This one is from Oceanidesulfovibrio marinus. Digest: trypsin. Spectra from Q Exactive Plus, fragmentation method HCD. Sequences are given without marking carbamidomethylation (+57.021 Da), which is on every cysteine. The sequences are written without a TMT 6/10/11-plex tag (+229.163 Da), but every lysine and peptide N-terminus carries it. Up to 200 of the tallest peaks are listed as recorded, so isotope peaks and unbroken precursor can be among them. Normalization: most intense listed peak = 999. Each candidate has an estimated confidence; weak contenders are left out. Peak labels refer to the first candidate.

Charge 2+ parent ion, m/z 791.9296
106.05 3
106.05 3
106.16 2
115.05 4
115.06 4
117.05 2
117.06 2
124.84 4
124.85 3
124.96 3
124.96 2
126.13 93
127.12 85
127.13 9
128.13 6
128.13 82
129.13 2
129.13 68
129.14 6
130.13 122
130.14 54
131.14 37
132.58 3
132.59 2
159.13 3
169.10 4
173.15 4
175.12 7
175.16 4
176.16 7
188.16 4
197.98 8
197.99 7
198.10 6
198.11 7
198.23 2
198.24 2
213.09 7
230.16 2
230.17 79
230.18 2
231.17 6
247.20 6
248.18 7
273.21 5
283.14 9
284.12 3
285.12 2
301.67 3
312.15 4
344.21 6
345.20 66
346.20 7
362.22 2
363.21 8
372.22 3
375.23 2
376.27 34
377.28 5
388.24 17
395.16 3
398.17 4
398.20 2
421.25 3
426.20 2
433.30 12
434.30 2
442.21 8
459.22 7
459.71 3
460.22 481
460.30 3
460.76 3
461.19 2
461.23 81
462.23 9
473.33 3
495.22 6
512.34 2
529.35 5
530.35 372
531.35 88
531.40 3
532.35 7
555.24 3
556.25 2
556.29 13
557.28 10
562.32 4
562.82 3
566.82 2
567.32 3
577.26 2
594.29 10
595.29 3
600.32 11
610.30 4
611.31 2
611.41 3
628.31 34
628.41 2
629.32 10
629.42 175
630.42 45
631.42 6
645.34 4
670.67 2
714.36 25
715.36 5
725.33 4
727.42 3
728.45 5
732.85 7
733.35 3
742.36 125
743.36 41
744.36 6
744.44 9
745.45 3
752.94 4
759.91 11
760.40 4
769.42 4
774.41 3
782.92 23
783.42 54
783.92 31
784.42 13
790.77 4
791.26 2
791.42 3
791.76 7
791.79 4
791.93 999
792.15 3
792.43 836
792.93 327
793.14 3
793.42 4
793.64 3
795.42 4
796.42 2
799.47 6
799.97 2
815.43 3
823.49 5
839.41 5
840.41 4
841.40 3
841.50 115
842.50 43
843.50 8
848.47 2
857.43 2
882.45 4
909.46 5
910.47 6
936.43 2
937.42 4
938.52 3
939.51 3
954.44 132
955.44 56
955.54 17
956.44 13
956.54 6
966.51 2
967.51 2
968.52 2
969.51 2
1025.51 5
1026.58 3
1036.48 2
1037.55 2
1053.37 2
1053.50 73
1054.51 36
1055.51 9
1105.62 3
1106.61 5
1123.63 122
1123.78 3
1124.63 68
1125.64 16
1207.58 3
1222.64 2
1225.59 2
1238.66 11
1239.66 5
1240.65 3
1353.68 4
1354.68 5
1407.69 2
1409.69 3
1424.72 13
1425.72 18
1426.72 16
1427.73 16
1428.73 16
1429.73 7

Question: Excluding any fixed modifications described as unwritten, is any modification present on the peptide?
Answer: The answer is no.

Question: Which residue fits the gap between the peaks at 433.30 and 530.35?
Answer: A residue mass of 97.05, that of proline (P), matches the observed gap of 97.05.

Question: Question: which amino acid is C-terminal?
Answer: It is lysine (K).

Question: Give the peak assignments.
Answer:
m/z 376.27: y1+
m/z 433.30: y2+
m/z 530.35: y3+
m/z 629.42: y4+
m/z 744.44: y5+
m/z 841.50: y6+
m/z 421.25: y6++
m/z 955.54: y7+
m/z 1026.58: y8+
m/z 1123.63: y9+
m/z 562.32: y9++
m/z 1238.66: y10+
m/z 345.20: b1+
m/z 460.22: b2+
m/z 557.28: b3+
m/z 628.31: b4+
m/z 742.36: b5+
m/z 839.41: b6+
m/z 954.44: b7+
m/z 1053.50: b8+
m/z 1207.58: b10+
m/z 512.34: y3-H2O+
m/z 611.41: y4-H2O+
m/z 727.42: y5-NH3+
m/z 823.49: y6-H2O+
m/z 938.52: y7-NH3+
m/z 1105.62: y9-H2O+
m/z 1106.61: y9-NH3+
m/z 442.21: b2-H2O+
m/z 610.30: b4-H2O+
m/z 725.33: b5-NH3+
m/z 936.43: b7-H2O+
m/z 937.42: b7-NH3+
m/z 1036.48: b8-NH3+
m/z 600.32: a4+
m/z 714.36: a5+
m/z 1025.51: a8+
m/z 782.92: parent-H2O++
m/z 783.42: parent-NH3++
m/z 791.93: parent++
m/z 169.10: internal-PA
m/z 213.09: internal-DP
m/z 283.14: internal-PAN
m/z 284.12: internal-DPA
m/z 312.15: internal-PDV
m/z 398.17: internal-DPAN
m/z 426.20: internal-NPDV
m/z 495.22: internal-PANPD
m/z 594.29: internal-PANPDV
m/z 230.17: intact tag
m/z 126.13: reporter
m/z 127.12: reporter
m/z 127.13: reporter
m/z 128.13: reporter
m/z 128.13: reporter
m/z 129.13: reporter
m/z 129.13: reporter
m/z 129.14: reporter
m/z 130.13: reporter
m/z 130.14: reporter
m/z 131.14: reporter
m/z 231.17: intact tag 13C
m/z 346.20: b1+ 13C
m/z 377.28: y1+ 13C
m/z 434.30: y2+ 13C
m/z 531.35: y3+ 13C
m/z 532.35: y3+ 13C2
m/z 562.82: y9++ 13C
m/z 595.29: internal-PANPDV 13C
m/z 611.31: b4-H2O+ 13C
m/z 629.32: b4+ 13C
m/z 630.42: y4+ 13C
m/z 631.42: y4+ 13C2
m/z 715.36: a5+ 13C
m/z 743.36: b5+ 13C
m/z 744.36: b5+ 13C2
m/z 745.45: y5+ 13C
m/z 783.92: parent-NH3++ 13C
m/z 784.42: parent-NH3++ 13C2
m/z 792.43: parent++ 13C
m/z 792.93: parent++ 13C2
m/z 840.41: b6+ 13C
m/z 842.50: y6+ 13C
m/z 843.50: y6+ 13C2
m/z 939.51: y7-NH3+ 13C
m/z 955.44: b7+ 13C
m/z 956.44: b7+ 13C2
m/z 956.54: y7+ 13C
m/z 1054.51: b8+ 13C
m/z 1055.51: b8+ 13C2
m/z 1124.63: y9+ 13C
m/z 1125.64: y9+ 13C2
m/z 1239.66: y10+ 13C
m/z 1240.65: y10+ 13C2

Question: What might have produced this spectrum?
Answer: DDPANPDVPGK
P(correct): 0.99

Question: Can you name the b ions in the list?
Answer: b1, b2, b3, b4, b5, b6, b7, b8 and b10.

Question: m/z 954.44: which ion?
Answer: Ion: b7+. m/z: 954.44. Corresponds to the first 7 residues (DDPANPD), charge 1+.

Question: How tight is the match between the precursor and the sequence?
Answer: A theoretical m/z of 791.9275 puts the error at +2.7 ppm.

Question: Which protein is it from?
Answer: PEGA domain-containing protein (DQK91_11825, A0A6P1ZGF2), residues 119 to 129 (shared; other genes: 1).